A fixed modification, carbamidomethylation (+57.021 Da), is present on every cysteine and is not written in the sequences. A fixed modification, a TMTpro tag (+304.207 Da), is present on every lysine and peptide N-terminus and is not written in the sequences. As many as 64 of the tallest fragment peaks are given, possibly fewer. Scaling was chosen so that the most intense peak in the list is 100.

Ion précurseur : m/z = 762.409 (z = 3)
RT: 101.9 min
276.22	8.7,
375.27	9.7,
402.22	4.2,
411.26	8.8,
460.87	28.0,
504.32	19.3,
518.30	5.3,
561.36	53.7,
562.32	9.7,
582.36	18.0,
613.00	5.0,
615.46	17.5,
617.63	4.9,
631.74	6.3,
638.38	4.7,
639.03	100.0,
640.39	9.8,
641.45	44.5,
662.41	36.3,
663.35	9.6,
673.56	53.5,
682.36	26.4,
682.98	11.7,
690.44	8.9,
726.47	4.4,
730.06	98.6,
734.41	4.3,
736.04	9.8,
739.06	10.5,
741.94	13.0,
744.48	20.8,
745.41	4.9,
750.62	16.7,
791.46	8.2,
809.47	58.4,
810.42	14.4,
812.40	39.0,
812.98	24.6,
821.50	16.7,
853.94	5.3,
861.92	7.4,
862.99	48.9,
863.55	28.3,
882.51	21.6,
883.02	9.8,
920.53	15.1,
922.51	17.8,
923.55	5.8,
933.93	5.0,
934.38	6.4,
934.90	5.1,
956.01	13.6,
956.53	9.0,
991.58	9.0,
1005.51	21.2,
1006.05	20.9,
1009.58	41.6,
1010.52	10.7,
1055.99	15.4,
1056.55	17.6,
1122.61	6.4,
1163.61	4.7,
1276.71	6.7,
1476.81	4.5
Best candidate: AVNTMVDQLSLFTGEVTR
Certainty: secure
Mods: only the fixed ones; Formula: C93[13C]7H166N24[15N]2O32S; Intensity explained: 73%; From protein: Circadian input-output histidine kinase CikA (KY5_2675, A0A291Q895); Location: 186-203
Marked peaks: 276.22 (y2+), 375.27 (y3+), 411.26 (b5++), 460.87 (b6++), 504.32 (y4+), 518.30 (b7++), 561.36 (y5+), 562.32 (y5+ M+1), 582.36 (b8++), 639.03 (b9++), 662.41 (y6+), 663.35 (y6+ M+1), 673.56 (b10-H2O++), 682.36 (b10++), 690.44 (b4+), 730.06 (b11-H2O++), 739.06 (b11++), 791.46 (y7-H2O+), 809.47 (y7+), 810.42 (y7+ M+1), 812.40 (b12++), 821.50 (b5+), 853.94 (b13-H2O++), 862.99 (b13++), 882.51 (b14-H2O++), 920.53 (b6+), 922.51 (y8+), 923.55 (y8+ M+1), 991.58 (y9-H2O+), 1005.51 (b16++), 1009.58 (y9+), 1010.52 (y9+ M+1), 1056.55 (b17++), 1122.61 (y10+), 1163.61 (b8+), 1276.71 (b9+), 1476.81 (b11+)

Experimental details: Species: Streptomyces formicae. Proteolytic enzyme: trypsin. For these measurements the instrument was Orbitrap Eclipse and fragmentation was done by CID. Expect fragment mass errors of up to 0.5 m/z.